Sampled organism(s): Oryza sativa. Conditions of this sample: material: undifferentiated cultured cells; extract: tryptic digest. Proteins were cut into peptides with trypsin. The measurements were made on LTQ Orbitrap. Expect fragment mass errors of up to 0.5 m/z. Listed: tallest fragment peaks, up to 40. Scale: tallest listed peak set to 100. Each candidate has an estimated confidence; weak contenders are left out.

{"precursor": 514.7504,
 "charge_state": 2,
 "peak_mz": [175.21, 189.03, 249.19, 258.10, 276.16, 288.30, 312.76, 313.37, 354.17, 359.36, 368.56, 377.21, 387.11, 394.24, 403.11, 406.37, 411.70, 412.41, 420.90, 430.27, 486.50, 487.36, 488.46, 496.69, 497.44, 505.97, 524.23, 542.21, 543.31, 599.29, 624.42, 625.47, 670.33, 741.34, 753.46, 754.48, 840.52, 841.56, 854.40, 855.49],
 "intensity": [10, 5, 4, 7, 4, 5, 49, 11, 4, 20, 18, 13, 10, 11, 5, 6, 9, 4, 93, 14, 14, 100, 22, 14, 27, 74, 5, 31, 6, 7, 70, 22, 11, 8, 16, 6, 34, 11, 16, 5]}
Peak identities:
175.21  y1
288.30  y2
359.36  y3
430.27  y4
487.36  y5
624.42  y6
312.76  y6++
753.46  y7
840.52  y8
420.90  y8++
486.50  y9++
189.03  b2
276.16  b3
542.21  b5
599.29  b6
670.33  b7
741.34  b8
854.40  b9
258.10  b3-H2O
387.11  b4-H2O
524.23  b5-H2O
377.21  a4 or y7++
505.97  parent-H2O++
488.46  y5 isotope
543.31  b5 isotope
625.47  y6 isotope
754.48  y7 isotope
841.56  y8 isotope
855.49  b9 isotope
Top hit: GMSEHGAAIR
P(correct): 99%
Mods: none
Molecular formula: C41H69N15O14S
Calculated mass: 1027.4869 Da
Mass error: -0.6 ppm
Bond coverage: 9 of 9
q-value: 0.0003
Order not fixed by the main ion series: none